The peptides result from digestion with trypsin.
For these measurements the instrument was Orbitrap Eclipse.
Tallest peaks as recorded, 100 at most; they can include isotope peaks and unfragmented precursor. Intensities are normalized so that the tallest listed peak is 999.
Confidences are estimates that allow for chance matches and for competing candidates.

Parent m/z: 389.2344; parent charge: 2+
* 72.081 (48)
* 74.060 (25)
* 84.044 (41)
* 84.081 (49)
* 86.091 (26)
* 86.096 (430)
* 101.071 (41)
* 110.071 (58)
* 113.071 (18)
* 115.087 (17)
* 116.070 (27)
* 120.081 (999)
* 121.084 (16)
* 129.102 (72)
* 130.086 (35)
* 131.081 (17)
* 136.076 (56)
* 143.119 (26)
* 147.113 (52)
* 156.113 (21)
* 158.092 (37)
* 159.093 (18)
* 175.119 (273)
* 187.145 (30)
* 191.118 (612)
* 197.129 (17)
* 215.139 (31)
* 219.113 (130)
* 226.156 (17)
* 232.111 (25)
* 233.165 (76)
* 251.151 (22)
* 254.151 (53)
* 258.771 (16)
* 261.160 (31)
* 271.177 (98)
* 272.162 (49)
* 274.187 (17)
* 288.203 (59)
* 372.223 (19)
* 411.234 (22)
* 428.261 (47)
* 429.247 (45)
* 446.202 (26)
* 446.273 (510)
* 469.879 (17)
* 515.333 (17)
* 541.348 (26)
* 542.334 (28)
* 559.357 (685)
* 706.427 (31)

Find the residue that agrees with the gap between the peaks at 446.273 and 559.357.
A difference of 113.084 is observed; it matches leucine or isoleucine (L/I), residue mass 113.084.

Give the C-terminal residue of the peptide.
The residue is arginine (R).

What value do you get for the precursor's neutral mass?
Evaluating 2 × (m/z − 1.00728) gives 776.454 Da.

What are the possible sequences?
AFLGTLR
Match confidence: 0.99

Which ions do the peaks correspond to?
74.06: T immonium | 86.10: L/I immonium | 120.08: F immonium | 121.08: F immonium M+1 | 158.09: y1-NH3 | 175.12: y1 | 187.15: int(TL-CO) | 191.12: a2 | 197.13: int(TL-H2O) | 215.14: int(TL) | 219.11: b2 | 233.17: int(FL-CO) | 254.15: int(LGT-H2O) | 261.16: int(FL) | 271.18: y2-NH3 | 272.16: int(LGT) | 288.20: y2 | 372.22: y3-NH3 | 428.26: y4-H2O | 429.25: y4-NH3 | 446.27: y4 | 541.35: y5-H2O | 542.33: y5-NH3 | 559.36: y5 | 706.43: y6